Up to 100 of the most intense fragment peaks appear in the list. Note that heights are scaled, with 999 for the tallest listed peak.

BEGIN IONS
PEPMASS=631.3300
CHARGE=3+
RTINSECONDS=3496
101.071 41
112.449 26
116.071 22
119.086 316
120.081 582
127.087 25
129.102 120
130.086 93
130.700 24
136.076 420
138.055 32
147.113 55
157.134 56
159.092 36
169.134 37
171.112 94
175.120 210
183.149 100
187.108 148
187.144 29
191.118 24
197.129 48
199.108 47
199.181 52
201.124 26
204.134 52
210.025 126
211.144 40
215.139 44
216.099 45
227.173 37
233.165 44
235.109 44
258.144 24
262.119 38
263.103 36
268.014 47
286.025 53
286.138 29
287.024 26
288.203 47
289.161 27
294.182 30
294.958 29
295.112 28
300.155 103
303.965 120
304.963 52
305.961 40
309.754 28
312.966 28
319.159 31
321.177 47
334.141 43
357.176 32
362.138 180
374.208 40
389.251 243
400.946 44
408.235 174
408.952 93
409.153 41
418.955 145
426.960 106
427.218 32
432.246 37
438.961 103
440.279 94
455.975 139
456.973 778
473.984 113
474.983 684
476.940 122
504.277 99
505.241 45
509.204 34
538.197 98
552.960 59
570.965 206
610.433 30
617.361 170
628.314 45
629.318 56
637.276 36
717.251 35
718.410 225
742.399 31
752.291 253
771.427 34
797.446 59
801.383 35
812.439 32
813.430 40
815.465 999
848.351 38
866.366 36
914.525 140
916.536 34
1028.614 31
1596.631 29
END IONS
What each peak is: 175.120 [y1 +R] | 288.203 [y2 +I] | 389.251 [y3 +T] | 504.277 [y4 +D] | 617.361 [y5 +L] | 718.410 [y6 +T] | 815.465 [y7 +P] | 408.235 [y7²⁺] | 914.525 [y8 +V] | 362.138 [b3 +DVM(+15.99)] | 509.204 [b4 +F] | 752.291 [b6 +NE] | 797.446 [y7-H2O] | 801.383 [b7-CH4SO] | 848.351 [b7-NH3] | 187.108 [a2] | 334.141 [a3] | 357.176 [internal NEI] | 409.153 [internal M(+15.99)FN] | 427.218 [internal PTLD] | 538.197 [internal M(+15.99)FNE] | 120.081 [immonium F]
Candidate: DVM(+15.99)FNEIIVPTLDTIR 0.99
Modifications: oxidation on M3
Molecular formula: C84H138N20O27S
Precursor error: -4.2 ppm
Protein match: Dynein axonemal heavy chain 7 (DNAH7, Q8WXX0)
Taxon: Homo sapiens
Neutral mass: 1890.968 Da

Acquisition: The sample comes from Homo sapiens. Sample details: material: ejaculated spermatozoa. Digestion was done with trypsin. Ion dissociation was performed by HCD.